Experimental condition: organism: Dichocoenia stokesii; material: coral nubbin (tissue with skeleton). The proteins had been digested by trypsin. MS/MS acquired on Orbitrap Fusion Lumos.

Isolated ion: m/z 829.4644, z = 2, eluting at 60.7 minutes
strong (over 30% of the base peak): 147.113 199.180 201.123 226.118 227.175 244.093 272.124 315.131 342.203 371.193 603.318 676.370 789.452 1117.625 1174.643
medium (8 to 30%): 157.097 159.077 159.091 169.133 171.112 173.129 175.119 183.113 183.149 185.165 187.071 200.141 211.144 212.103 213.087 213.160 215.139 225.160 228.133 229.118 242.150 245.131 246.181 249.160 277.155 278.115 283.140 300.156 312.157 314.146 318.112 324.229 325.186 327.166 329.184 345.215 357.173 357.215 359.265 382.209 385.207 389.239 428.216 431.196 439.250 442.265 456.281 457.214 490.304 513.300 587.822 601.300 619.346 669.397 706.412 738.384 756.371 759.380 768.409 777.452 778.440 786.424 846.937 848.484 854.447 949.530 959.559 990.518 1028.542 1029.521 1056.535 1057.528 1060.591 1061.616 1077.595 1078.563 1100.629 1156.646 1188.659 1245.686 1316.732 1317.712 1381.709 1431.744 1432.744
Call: ILDAGAGTGIIGEMLVK
Match confidence: 99%
Mods: none
Monoisotopic mass: 1656.9120 Da
Backbone bonds with an ion: 13 of 16
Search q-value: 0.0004
Measured neutral mass: 1656.914 Da
Stretches of unproven order: G7-T8, G9-I10
Peak identities:
147.113	y1
199.180	a2
227.175	b2
244.093	DAG internal
246.181	y2
300.156	LDA internal
315.131	DAGA internal
318.112	GEM internal
329.184	GTGI internal
342.203	b3
357.173	LDAG internal
359.265	y3
431.196	IGEM internal
490.304	y4
619.346	y5
676.370	y6
738.384	b9-H2O
789.452	y7
959.559	y9
1117.625	y11
1188.659	y12
1245.686	y13
1316.732	y14
1431.744	y15
1432.744	y15 isotope